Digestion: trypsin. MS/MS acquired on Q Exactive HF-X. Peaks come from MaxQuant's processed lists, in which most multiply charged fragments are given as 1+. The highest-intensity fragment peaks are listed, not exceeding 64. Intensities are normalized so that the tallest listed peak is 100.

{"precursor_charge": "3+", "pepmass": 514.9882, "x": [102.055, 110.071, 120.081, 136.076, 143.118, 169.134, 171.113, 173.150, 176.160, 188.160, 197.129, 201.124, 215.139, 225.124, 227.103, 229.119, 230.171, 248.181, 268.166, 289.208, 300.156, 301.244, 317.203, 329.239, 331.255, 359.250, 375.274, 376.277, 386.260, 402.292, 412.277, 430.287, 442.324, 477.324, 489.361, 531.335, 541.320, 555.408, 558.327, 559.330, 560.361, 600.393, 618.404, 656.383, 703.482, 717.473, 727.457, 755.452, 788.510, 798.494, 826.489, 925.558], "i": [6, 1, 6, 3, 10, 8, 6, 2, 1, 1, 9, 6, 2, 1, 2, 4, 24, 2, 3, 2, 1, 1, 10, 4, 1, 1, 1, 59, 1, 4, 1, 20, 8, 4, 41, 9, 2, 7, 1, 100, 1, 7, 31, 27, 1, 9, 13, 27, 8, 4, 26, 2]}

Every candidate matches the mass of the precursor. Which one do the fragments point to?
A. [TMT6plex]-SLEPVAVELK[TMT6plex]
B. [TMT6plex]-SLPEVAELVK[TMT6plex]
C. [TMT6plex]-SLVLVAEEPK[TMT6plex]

The answer is A. b and y ions matched to peaks: 12 for A, 8 for B and 3 for C.

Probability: 99%
Peak annotations: {"b3": 559.330, "y1": 376.277, "y2": 489.361, "y3": 618.404, "b5": 755.452, "b4": 656.383, "b6": 826.489, "cleaved tag": 230.171, "b2": 430.287, "a5": 727.457, "int(VA-CO)": 143.118, "b1": 317.203, "a3": 531.335, "int(PV)": 197.129, "y4": 717.473, "int(PV-CO)": 169.134, "y5": 788.510, "y3-H2O": 600.393, "immonium E": 102.055, "int(VA)": 171.113, "int(VE-CO)": 201.124, "a2": 402.292, "int(VE)": 229.119, "a6": 798.494, "int(PVA)": 268.166, "b3-H2O": 541.320, "int(EP)": 227.103, "a1": 289.208, "b7": 925.558, "y1-NH3": 359.250, "b2-H2O": 412.277, "int(AVE)": 300.156}